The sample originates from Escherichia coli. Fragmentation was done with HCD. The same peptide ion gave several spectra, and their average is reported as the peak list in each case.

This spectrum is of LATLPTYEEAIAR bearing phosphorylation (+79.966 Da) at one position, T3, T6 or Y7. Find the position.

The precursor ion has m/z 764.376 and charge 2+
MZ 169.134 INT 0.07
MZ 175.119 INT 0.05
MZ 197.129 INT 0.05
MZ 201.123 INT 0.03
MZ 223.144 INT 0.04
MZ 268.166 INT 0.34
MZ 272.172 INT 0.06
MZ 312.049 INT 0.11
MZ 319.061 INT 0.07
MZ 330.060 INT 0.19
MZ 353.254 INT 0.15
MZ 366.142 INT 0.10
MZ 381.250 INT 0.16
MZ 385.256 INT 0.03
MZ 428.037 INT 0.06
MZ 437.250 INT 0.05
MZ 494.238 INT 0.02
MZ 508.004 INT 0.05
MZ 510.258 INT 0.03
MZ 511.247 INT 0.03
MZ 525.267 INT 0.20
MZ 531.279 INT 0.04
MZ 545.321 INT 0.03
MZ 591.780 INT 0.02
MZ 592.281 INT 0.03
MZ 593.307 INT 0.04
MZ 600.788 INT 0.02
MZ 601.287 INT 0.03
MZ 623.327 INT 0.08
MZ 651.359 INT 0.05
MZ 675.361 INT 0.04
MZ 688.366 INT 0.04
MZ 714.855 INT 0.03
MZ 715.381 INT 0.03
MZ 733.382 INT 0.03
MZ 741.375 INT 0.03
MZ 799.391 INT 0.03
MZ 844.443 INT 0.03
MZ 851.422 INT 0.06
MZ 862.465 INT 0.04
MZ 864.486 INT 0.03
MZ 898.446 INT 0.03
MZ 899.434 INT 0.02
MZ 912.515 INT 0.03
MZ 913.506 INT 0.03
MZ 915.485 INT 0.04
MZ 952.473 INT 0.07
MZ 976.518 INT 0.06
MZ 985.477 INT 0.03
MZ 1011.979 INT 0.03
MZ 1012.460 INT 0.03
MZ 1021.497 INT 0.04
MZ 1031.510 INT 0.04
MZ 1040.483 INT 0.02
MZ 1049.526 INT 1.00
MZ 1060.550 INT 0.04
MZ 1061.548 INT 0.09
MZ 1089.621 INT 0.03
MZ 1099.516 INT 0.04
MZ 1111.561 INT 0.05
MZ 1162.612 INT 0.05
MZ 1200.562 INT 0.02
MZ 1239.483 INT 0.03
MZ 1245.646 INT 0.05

Placement on T3 fits b3 at 366.142, y9(2+) at 525.267 and y9 at 1049.526; placement on T6 does not. T3, not Y7, is consistent with b3 at 366.142, y9(2+) at 525.267 and y9 at 1049.526. The modification is located at T3, i.e. LAT[Phospho]LPTYEEAIAR.

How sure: confident, 99%
Identified fragments: 175.119 -> y1 | 268.166 -> b3-98 | 366.142 -> b3 | 381.250 -> b4-98 | 525.267 -> y9(2+) | 623.327 -> y11-98(2+) | 688.366 -> y6 | 715.381 -> prec-98(2+) | 851.422 -> y7 | 952.473 -> y8 | 1031.510 -> y9-18 | 1049.526 -> y9 | 1162.612 -> y10 | 1245.646 -> y11-98